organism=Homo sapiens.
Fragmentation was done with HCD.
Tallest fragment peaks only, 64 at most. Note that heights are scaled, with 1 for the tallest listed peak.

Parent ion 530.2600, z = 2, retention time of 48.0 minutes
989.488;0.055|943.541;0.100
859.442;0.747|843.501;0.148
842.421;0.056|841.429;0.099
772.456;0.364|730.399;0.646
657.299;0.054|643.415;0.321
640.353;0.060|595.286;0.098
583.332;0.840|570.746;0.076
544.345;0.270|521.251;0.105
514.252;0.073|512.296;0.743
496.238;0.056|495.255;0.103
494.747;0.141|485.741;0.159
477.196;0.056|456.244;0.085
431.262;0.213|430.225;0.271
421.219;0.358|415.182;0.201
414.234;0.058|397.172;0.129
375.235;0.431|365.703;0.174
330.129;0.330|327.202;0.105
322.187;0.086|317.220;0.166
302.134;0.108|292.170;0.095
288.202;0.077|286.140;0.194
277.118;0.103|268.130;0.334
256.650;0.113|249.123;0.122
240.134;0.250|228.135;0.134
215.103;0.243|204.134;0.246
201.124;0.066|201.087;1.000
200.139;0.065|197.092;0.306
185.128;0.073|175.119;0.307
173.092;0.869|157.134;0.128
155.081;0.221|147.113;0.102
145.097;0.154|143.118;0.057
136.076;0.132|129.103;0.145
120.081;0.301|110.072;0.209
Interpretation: AEEFAHSIR
How sure: 0.90
Competing matches: -
Modified residues: none
Molecular formula: C46H70N14O15
Calculated monoisotopic mass: 1058.5145 Da
Share of listed intensity explained: 60%
Protein match: WASH complex subunit 4 (WASHC4, Q2M389)
Location: 285-293
Precursor neutral mass: 1058.505 Da
Peak assignments: 175.12 is y1, 288.20 is y2, 375.24 is y3, 512.30 is y4, 256.65 is y4(2+), 583.33 is y5, 292.17 is y5(2+), 730.40 is y6, 365.70 is y6(2+), 859.44 is y7, 430.23 is y7(2+), 494.75 is y8(2+), 201.09 is b2, 330.13 is b3, 477.20 is b4, 841.43 is y7-18, 842.42 is y7-17, 421.22 is y7-18(2+), 485.74 is y8-18(2+), 173.09 is a2, 302.13 is a3, 201.12 is internal SI, 249.12 is internal EF-28, 277.12 is internal EF, 110.07 is immonium H, 120.08 is immonium F